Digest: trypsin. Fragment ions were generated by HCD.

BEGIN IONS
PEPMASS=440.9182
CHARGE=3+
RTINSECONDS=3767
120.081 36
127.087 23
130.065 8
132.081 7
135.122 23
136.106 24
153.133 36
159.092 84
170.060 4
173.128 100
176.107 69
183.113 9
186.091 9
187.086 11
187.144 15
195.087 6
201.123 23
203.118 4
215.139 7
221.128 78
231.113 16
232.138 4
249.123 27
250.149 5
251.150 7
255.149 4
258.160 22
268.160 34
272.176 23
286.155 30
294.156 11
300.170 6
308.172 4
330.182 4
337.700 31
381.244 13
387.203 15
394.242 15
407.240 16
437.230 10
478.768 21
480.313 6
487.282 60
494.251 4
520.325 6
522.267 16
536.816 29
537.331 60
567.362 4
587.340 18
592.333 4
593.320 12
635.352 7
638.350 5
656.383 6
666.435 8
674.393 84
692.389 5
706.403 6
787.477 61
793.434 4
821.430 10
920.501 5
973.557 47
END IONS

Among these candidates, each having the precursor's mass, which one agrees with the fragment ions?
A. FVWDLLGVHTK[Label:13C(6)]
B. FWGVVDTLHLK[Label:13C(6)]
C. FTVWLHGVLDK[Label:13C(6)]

C

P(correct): 99%
Interpreted peaks: 173.13 internal-TV-CO, 674.39 y6, 159.09 imm W, 221.13 a2, 787.48 y7, 487.28 y8^2+, 537.33 y5, 973.56 y8, 153.13 y1, 120.08 imm F, 268.16 y2, 337.70 y6^2+, 286.16 internal-VW, 536.82 y9^2+, 249.12 b2, 136.11 y1-NH3, 201.12 internal-TV, 135.12 y1-H2O, 272.18 internal-WL-CO, 258.16 internal-VW-CO, 478.77 y8-NH3^2+, 587.34 y10^2+, 407.24 internal-LHGV, 231.11 b2-H2O, 394.24 y7^2+, 387.20 internal-TVW, 381.24 y3, 294.16 internal-HGV, 437.23 internal-WLH, 183.11 internal-TV-H2O, 251.15 internal-LH, 300.17 internal-WL, 656.38 y6-H2O, 480.31 y4, 195.09 internal-HG, 250.15 y2-H2O, 308.17 internal-LHG, 330.18 b3-H2O, 494.25 internal-WLHG